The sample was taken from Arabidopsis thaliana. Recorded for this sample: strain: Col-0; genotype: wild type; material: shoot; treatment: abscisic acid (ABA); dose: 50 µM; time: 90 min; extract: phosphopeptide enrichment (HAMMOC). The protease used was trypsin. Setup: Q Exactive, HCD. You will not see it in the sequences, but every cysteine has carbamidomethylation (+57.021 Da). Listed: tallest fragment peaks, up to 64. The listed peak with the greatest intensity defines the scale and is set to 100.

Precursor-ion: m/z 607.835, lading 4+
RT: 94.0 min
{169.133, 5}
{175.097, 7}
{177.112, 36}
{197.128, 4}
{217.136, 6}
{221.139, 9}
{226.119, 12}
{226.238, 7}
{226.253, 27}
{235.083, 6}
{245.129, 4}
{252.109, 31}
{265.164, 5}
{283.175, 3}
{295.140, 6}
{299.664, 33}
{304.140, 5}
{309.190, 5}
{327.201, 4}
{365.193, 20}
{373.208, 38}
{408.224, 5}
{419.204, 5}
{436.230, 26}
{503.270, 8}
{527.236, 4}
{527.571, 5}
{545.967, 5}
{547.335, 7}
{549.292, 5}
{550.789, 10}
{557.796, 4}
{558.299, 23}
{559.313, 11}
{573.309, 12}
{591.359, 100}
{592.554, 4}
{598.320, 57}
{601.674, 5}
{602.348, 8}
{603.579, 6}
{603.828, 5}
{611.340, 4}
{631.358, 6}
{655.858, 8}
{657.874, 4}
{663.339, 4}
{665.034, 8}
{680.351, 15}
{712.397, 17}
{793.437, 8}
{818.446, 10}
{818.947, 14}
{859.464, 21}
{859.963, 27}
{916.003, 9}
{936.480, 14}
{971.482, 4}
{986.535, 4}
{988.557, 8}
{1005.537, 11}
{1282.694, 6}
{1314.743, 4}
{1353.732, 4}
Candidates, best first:
1. NHLAPFLPSHPVIPT[-18.0106]GGIPQPEK - 0.85
Chemical formula: C114H174N30O29 | Theoretical neutral mass: 2427.3063 Da | Intensity explained: 57% | Bond coverage: 11 of 22 | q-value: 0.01 | Precursor neutral mass: 2427.311 Da
Ion assignments: [(373.208, "y3 +PEK"), (598.320, "y5 +PQ"), (299.664, "y5++"), (1005.537, "y10"), (503.270, "y10++"), (1314.743, "y13 +PVI"), (657.874, "y13++"), (818.446, "y16++ +PSH"), (545.967, "y16+++"), (665.034, "y19+++ +PFL"), (252.109, "b2 +NH"), (365.193, "b3 +L"), (436.230, "b4 +A"), (680.351, "b6 +PF"), (793.437, "b7 +L"), (557.796, "b10++ +PSH"), (655.858, "b12++ +PV"), (712.397, "b13++ +I"), (859.464, "b17++"), (573.309, "b17+++"), (916.003, "b18++ +I"), (235.083, "b2-NH3"), (419.204, "b4-NH3"), (603.579, "precursor-NH3++++"), (169.133, "int. PV-CO"), (197.128, "int. PV"), (226.119, "int. PQ"), (245.129, "int. PF"), (295.140, "int. PT[-18.0106]GG"), (408.224, "int. PT[-18.0106]GGI"), (631.358, "int. PSHPVI"), (603.828, "precursor-NH3++++ 13C"), (818.947, "y16++ 13C"), (859.963, "b17++ 13C")]